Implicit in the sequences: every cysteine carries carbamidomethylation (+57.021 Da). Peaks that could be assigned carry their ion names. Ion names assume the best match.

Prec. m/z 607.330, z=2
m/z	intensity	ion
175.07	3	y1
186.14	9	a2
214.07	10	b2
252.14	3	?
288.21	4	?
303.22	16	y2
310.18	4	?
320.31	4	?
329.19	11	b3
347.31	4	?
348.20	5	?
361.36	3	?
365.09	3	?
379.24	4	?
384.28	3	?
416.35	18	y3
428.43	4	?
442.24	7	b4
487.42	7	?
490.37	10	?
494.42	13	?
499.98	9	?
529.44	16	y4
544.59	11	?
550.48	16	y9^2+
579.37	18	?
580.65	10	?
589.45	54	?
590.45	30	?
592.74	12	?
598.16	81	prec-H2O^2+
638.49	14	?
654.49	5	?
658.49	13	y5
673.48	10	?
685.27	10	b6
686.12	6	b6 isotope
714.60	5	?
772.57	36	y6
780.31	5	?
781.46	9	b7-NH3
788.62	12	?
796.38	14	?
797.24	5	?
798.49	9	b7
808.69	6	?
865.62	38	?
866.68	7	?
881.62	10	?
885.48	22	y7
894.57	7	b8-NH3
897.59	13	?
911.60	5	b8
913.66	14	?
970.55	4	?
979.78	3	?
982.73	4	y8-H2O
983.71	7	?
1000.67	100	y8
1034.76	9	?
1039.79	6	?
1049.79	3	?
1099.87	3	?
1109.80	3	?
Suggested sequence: NVDLNELLQR (prob. 0.99)
Mods: none
Explained intensity: 50%
Bonds covered: 9 of 9
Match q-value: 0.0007
Organism: Staphylococcus aureus
Precursor neutral mass: 1212.645 Da
Order taken from the database: none

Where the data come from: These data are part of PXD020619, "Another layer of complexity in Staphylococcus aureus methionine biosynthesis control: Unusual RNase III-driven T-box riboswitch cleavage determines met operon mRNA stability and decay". Sample source (organism): Staphylococcus aureus subsp. aureus str. Newman. Recorded for this sample: strain: Newman; material: cells; medium: chemically defined medium without methionine; treatment: methionine addition after methionine deprivation; dose: 10 mM methionine. The peptides come from proteins digested with trypsin. MS2 resolution: low (0.5 m/z tolerance).